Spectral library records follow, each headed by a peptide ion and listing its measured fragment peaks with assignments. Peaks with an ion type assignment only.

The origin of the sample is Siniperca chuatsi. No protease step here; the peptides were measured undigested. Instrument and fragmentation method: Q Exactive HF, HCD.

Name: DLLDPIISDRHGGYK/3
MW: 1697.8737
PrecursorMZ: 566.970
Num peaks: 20
110.072 173 Imm-H
129.102 694 y1-H2O
136.076 178 Imm-Y
147.113 42 y1
183.149 176 PI-CO internal
185.092 42 DP-CO internal
201.124 999 a2
211.144 127 PI internal
213.087 96 DP internal
229.118 328 b2
326.171 82 LDP internal
516.763 70 y9 2+
573.310 34 y10 2+
612.831 52 y11-H2O 2+
621.834 439 y11 2+
679.346 110 y12 2+
717.376 45 y6
735.890 93 y13 2+
919.440 118 y8
1032.521 112 y9
Probability correct: 90%

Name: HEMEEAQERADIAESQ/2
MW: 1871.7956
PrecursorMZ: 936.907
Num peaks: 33
110.072 727 Imm-H
130.050 88 y1-NH3
147.076 230 y1
201.087 78 EA internal
217.082 70 y2-NH3
234.109 330 y2
239.114 324 a2
249.098 246 b2-H2O
267.109 999 b2
345.140 48 y3-H2O
380.139 249 b3-H2O
398.150 127 b3
434.188 48 y4
527.191 126 b4
656.235 95 b5
663.773 280 b11 2+
720.315 144 b12 2+
727.273 57 b6
755.834 164 b13 2+
820.356 263 b14 2+
854.859 48 b15-H2O 2+
855.353 69 b15-NH3 2+
863.869 168 b15 2+
889.440 64 y8
927.899 130 precursor-H2O 2+
1018.483 49 y9
1146.541 53 y10
1217.578 95 y11
1326.538 76 b11
1346.619 79 y12
1475.663 79 y13
1606.704 208 y14
1735.746 72 y15
Probability correct: 99%

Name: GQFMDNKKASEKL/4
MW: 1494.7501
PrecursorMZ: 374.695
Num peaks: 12
102.056 173 Imm-E
104.053 160 Imm-M
120.081 999 Imm-F
132.102 120 y1
169.061 192 b2-NH3
186.088 174 b2
260.197 168 y2
306.520 117 y8 3+
459.275 95 y8 2+
476.270 77 y4
516.788 202 y9 2+
582.305 192 y10 2+
Probability correct: 99%